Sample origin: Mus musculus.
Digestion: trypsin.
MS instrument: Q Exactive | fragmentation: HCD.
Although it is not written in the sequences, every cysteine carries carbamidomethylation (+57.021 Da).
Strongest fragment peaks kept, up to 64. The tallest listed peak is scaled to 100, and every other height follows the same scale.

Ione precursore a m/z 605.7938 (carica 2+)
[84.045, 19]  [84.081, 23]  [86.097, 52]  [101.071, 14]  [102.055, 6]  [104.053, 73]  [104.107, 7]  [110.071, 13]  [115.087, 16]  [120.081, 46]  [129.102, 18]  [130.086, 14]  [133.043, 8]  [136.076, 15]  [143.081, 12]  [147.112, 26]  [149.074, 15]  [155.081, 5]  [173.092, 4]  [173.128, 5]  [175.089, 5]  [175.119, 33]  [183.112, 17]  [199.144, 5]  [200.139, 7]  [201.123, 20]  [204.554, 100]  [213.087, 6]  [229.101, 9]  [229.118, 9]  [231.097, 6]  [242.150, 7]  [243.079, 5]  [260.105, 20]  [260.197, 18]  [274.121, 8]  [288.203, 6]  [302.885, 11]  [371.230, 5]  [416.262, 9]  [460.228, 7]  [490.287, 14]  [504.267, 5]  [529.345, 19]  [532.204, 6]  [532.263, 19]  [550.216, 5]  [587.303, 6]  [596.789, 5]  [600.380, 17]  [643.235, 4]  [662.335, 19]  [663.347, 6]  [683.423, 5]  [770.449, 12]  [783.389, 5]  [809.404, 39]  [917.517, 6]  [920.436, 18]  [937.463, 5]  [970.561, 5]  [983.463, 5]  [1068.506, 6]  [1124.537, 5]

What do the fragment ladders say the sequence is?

The precursor m/z of 605.7938 at charge 2+ translates to a neutral mass of 1209.573 Da.

Reading from the C-terminal end, the y series starts at water plus a proton (19.018):
y1 147.112: +128.094 = K
y2 260.197: +113.085 = L/I
y4 490.287: +230.090 = possibly E + T, or M + V
y6 662.335: +172.048 = possibly D + G
y7 809.404: +147.069 = F
y8 937.463: +128.059 = Q
y9 1068.506: +131.043 = M
Last y ion to whole peptide (MH+): 142.07 = possibly A + A

b series, N-terminal end first, starting from the mass of a proton (1.007):
b2 143.081: +142.074 = possibly A + A
b3 274.121: +131.040 = M

From these steps alone: [142.074]MQF[172.048][230.090]LK. Each L may be isoleucine.

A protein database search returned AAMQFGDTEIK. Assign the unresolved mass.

- AA: calculated 142.074, observed 142.074
- GD: calculated 172.048, observed 172.048
- TE: calculated 230.090, observed 230.090
Calculated mass 1209.570 Da; observed 1209.573 Da.

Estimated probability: 0.99
What each peak is: imm M (104.05); imm L/I (86.10); imm F (120.08); y7+ (809.40); y1+ (147.11); imm K-NH3 (84.08); MQ internal (260.11); y6+ (662.34); imm E-H2O (84.05); y8-NH3+ (920.44); y1-H2O+ (129.10); y2+ (260.20); a2+ (115.09); y4+ (490.29); imm Q (101.07); y1-NH3+ (130.09); b2+ (143.08); b3+ (274.12); y8-H2O++ (460.23); y9+ (1068.51); y5-H2O+ (587.30); TE internal (231.10); TE-H2O internal (213.09); imm E (102.06); y3-H2O+ (371.23); y8+ (937.46); parent-H2O++ (596.79)